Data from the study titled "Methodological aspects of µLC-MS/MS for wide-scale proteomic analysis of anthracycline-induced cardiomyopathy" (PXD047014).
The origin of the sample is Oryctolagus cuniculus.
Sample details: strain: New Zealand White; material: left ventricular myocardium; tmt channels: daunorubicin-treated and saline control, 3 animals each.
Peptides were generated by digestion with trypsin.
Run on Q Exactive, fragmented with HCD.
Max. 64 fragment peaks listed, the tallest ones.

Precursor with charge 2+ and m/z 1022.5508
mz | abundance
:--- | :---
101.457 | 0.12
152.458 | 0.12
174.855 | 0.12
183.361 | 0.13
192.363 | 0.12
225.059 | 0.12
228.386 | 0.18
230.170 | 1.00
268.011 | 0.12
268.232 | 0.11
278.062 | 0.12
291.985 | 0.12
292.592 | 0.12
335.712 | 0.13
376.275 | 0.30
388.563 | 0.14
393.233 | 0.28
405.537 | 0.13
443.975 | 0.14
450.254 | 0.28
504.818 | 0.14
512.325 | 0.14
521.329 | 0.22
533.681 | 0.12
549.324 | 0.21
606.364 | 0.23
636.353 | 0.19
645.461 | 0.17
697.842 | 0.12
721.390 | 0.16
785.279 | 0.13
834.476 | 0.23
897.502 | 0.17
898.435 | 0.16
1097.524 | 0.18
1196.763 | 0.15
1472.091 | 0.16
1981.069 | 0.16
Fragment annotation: 230.170 = tag ion; 376.275 = y1; 393.233 = b1; 450.254 = b2; 521.329 = a3; 549.324 = b3; 606.364 = y3; 636.353 = b4; 721.390 = y4; 834.476 = y5; 898.435 = b6; 1097.524 = b8
Call: [TMT6plex]-YGVSLC[Methylthio]QAILDETK[TMT6plex]
How sure: 0.99
Lower-ranked matches: none found
Molecular formula: C84[13C]8H152N18[15N]2O27S2 | Monoisotopic mass: 2043.0786 Da | Explained intensity: 50% | Bond coverage: 10 of 13 | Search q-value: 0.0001 | From protein: Annexin A1 (ANXA1, P51662) | Position in protein: 319-332 | Measured neutral mass: 2043.087 Da | Residues the ladder does not order: L5-C6, Q7-A8, E12-T13